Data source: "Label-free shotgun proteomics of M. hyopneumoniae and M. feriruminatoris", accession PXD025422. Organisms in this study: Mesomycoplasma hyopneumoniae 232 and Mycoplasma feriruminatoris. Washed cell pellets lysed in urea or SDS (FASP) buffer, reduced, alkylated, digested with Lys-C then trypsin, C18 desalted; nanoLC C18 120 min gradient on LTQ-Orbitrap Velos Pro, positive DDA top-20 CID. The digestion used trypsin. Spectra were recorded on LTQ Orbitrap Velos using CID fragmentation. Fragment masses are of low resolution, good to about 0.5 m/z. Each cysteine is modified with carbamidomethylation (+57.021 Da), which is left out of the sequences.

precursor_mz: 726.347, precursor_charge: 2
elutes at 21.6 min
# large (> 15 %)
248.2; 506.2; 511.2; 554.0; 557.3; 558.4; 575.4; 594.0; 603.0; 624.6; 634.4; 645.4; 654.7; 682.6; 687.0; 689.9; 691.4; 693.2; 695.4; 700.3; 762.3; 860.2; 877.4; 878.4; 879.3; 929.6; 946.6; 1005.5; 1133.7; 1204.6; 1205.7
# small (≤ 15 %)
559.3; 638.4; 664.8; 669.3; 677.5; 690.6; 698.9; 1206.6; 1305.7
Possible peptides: {"SRFDQQDQQATK": "99%"}
Elemental formula: C59H94N20O23; Bonds covered: 8 of 11; Taxon: Mesomycoplasma hyopneumoniae; Observed mass: 1450.679 Da
Marked peaks:
248.2,y2
506.2,b4
557.3,y5-H2O
558.4,y5-NH3 or b9-H2O 2+
575.4,y5
603.0,b10 2+
634.4,b5
762.3,b6
877.4,b7
878.4,b7 M+1
946.6,y8
1005.5,b8
1133.7,b9
1204.6,b10
1205.7,b10 M+1
1305.7,b11